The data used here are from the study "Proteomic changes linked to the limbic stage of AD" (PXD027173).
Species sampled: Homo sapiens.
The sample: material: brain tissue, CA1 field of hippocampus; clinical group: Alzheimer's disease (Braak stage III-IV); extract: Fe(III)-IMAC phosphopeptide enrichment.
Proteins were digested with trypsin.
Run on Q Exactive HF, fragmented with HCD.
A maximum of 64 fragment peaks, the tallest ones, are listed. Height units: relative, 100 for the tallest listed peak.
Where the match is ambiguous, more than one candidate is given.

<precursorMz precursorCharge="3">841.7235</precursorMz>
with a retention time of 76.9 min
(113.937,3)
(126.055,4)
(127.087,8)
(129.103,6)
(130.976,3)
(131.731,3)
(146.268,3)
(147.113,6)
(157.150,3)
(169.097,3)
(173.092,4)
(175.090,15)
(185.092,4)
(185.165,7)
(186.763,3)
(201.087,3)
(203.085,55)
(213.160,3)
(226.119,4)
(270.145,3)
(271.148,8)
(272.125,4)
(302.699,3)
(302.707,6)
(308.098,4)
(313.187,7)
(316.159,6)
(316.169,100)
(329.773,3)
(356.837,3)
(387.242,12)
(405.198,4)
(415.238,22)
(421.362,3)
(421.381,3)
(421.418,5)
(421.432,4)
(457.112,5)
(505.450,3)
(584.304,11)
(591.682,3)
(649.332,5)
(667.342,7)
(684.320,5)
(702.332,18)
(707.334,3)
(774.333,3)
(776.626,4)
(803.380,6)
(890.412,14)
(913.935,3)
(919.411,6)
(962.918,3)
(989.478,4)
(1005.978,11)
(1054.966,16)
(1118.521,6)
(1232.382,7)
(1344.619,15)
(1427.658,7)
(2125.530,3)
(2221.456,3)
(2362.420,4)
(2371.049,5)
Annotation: 147.113 = y1 +K | 405.198 = y3 +EE | 702.332 = y6 +PAE | 803.380 = y7 +T | 890.412 = y8 +S | 989.478 = y9 +V | 1118.521 = y10 +E | 1344.619 = y12 +PE | 919.411 = y16++ | 962.918 = y17++ +S | 1054.966 = y19++ +PS | 203.085 = b2 +AM | 316.169 = b3 +I | 415.238 = b4 +V | 129.103 = y1-H2O | 684.320 = y6-H2O | 1427.658 = y13-H3PO4 | 913.935 = y17-H3PO4++ | 1005.978 = y19-H3PO4++ | 175.090 = a2 | 387.242 = a4 | 169.097 = internal PA | 173.092 = internal AE-CO | 185.092 = internal PS | 185.165 = internal IV-CO | 201.087 = internal AE | 213.160 = internal IV | 270.145 = internal TPA | 272.125 = internal PSS | 313.187 = internal PSK | 584.304 = internal PSSPSK
Best hit: AMIVPSSPSKT[Phospho]PEEVSTPAEEEK 80%; else AMIVPSSPS[Phospho]KTPEEVSTPAEEEK 15%
Protein match: Ankyrin-2 (ANK2, Q01484) | Species: Homo sapiens | Measured neutral mass: 2522.149 Da